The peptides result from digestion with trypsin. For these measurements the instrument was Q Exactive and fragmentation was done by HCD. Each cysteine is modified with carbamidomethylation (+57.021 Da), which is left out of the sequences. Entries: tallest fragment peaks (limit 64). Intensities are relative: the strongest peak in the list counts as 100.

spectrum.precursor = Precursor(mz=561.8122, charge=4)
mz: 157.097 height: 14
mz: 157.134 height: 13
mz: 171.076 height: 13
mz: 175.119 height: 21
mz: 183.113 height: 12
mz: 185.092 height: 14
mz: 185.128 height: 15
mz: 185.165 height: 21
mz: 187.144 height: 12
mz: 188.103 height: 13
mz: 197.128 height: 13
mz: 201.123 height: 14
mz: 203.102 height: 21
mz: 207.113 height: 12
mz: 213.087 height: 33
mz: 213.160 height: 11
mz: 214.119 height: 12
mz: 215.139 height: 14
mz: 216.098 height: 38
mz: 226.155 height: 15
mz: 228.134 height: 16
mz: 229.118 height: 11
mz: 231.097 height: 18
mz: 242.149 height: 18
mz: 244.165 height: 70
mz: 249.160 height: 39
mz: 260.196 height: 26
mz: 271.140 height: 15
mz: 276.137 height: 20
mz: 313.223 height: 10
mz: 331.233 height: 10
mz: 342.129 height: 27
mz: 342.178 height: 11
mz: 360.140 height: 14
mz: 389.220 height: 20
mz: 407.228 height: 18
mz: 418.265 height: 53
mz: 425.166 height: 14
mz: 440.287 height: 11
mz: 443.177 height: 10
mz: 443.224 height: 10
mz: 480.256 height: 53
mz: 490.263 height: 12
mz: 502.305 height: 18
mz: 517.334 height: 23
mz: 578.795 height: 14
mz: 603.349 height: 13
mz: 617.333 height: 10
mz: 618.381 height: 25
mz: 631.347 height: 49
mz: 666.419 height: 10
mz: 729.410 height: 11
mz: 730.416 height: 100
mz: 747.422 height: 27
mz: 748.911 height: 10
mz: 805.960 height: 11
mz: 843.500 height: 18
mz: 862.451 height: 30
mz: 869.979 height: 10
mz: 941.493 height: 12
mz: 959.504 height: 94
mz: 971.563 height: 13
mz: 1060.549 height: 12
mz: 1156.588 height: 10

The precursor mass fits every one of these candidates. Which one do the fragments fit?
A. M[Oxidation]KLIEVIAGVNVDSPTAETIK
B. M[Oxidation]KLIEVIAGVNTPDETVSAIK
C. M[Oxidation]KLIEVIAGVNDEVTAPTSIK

Best fit: B

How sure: high, 99%
Ion assignments: 260.196 is y2 +IK | 331.233 is y3 +A | 418.265 is y4 +S | 517.334 is y5 +V | 618.381 is y6 +T | 747.422 is y7 +E | 862.451 is y8 +D | 959.504 is y9 +P | 480.256 is y9++ | 1060.549 is y10 +T | 276.137 is b2 +M[Oxidation]K | 389.220 is b3 +L | 502.305 is b4 +I | 631.347 is b5 +E | 730.416 is b6 +V | 843.500 is b7 +I | 971.563 is b9 +AG | 313.223 is y3-H2O | 201.123 is y4-NH3++ | 729.410 is y7-H2O | 941.493 is y9-H2O | 1156.588 is y11-H2O | 578.795 is y11-H2O++ | 666.419 is b6-CH4SO | 603.349 is a5 | 157.097 is internal GV | 157.134 is internal IA-CO | 185.092 is internal PD-CO | 185.128 is internal IA | 185.165 is internal VI-CO | 188.103 is internal NT-CO | 203.102 is internal ET-CO | 213.087 is internal PD | 213.160 is internal VI | 214.119 is internal VN | 216.098 is internal NT | 228.134 is internal AGV | 229.118 is internal EV | 231.097 is internal ET | 242.149 is internal IAG | 271.140 is internal GVN | 342.129 is internal PDE | 342.178 is internal AGVN | 443.177 is internal TPDE